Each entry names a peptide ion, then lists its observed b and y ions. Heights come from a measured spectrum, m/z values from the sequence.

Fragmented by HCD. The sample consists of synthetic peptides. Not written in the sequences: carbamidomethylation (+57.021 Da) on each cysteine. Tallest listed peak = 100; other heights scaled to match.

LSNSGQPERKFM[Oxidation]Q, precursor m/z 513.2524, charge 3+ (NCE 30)
    147.076 <11> <y1>
    201.123 <21> <b2>
    294.112 <5> <y2>
    402.198 <1> <b4>
    441.180 <3> <y3>
    476.239 <10> <y7²⁺>
    540.269 <1> <y8²⁺>
    568.779 <14> <y9²⁺>
    569.275 <10> <y4>
    612.296 <27> <y10²⁺>
    669.317 <68> <y11²⁺>
    712.833 <100> <y12²⁺>
    725.376 <3> <y5>
    813.374 <47> <b8>
    951.472 <23> <y7>
    1136.552 <1> <y9>

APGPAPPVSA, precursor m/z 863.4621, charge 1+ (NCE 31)
    169.097 <3> <b2>
    226.119 <3> <b3>
    323.171 <14> <b4>
    373.208 <6> <y4>
    394.208 <11> <b5>
    470.261 <100> <y5>
    491.261 <4> <b6>
    638.351 <2> <y7>
    687.382 <8> <b8>
    695.372 <5> <y8>
    774.414 <3> <b9>
    792.425 <6> <y9>

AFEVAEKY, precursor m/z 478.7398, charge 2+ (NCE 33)
    182.081 <15> <y1>
    219.113 <100> <b2>
    255.632 <4> <y4²⁺>
    305.166 <1> <y5²⁺>
    310.176 <100> <y2>
    348.155 <36> <b3>
    439.219 <29> <y3>
    443.221 <2> <y7²⁺>
    447.224 <5> <b4>
    510.256 <64> <y4>
    518.261 <2> <b5>
    609.324 <48> <y5>
    738.367 <57> <y6>
    885.435 <5> <y7>

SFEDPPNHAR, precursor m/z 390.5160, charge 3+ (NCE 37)
    175.119 <14> <y1>
    192.111 <2> <y3²⁺>
    235.108 <6> <b2>
    246.156 <8> <y2>
    297.659 <33> <y5²⁺>
    346.185 <42> <y6²⁺>
    383.215 <15> <y3>
    497.258 <23> <y4>
    594.311 <100> <y5>
    691.363 <26> <y6>

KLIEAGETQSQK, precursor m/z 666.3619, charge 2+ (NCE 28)
    147.113 <10> <y1>
    242.186 <22> <b2>
    275.171 <5> <y2>
    355.270 <25> <b3>
    362.203 <14> <y3>
    484.313 <14> <b4>
    490.262 <6> <y4>
    529.280 <2> <b10²⁺>
    545.772 <4> <y10²⁺>
    555.350 <16> <b5>
    591.310 <17> <y5>
    593.309 <2> <b11²⁺>
    602.314 <2> <y11²⁺>
    612.372 <3> <b6>
    720.352 <8> <y6>
    741.414 <9> <b7>
    777.374 <50> <y7>
    842.462 <5> <b8>
    848.411 <64> <y8>
    970.520 <8> <b9>
    977.453 <75> <y9>
    1057.552 <9> <b10>
    1090.537 <100> <y10>
    1185.611 <12> <b11>
    1203.622 <45> <y11>

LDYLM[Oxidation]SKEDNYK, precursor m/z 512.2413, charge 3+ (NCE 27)
    147.113 <4> <y1>
    229.118 <18> <b2>
    310.176 <2> <y2>
    392.182 <4> <b3>
    424.219 <4> <y3>
    442.211 <1> <y7²⁺>
    515.729 <14> <y8²⁺>
    539.246 <3> <y4>
    572.271 <23> <y9²⁺>
    653.803 <86> <y10²⁺>
    668.289 <4> <y5>
    711.316 <100> <y11²⁺>
    796.384 <2> <y6>
    883.416 <8> <y7>
    1030.451 <5> <y8>

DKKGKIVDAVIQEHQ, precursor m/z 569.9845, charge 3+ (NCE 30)
    147.076 <19> <y1>
    244.129 <15> <b2>
    271.122 <3> <y4²⁺>
    284.135 <31> <y2>
    327.664 <16> <y5²⁺>
    335.716 <8> <b6²⁺>
    372.224 <2> <b3>
    377.198 <4> <y6²⁺>
    385.250 <43> <b7²⁺>
    413.178 <18> <y3>
    429.246 <1> <b4>
    442.764 <29> <b8²⁺>
    478.282 <44> <b9²⁺>
    527.816 <69> <b10²⁺>
    541.237 <42> <y4>
    557.341 <7> <b5>
    584.358 <19> <b11²⁺>
    640.354 <2> <y11²⁺>
    648.388 <8> <b12²⁺>
    654.321 <100> <y5>
    668.865 <17> <y12²⁺>
    670.425 <12> <b6>
    712.909 <12> <b13²⁺>
    732.912 <48> <y13²⁺>
    753.389 <29> <y6>
    769.493 <8> <b7>
    781.438 <8> <b14²⁺>
    824.426 <26> <y7>
    884.520 <5> <b8>
    939.453 <30> <y8>
    955.557 <11> <b9>
    1038.521 <7> <y9>
    1054.625 <12> <b10>
    1151.605 <2> <y10>
    1167.710 <2> <b11>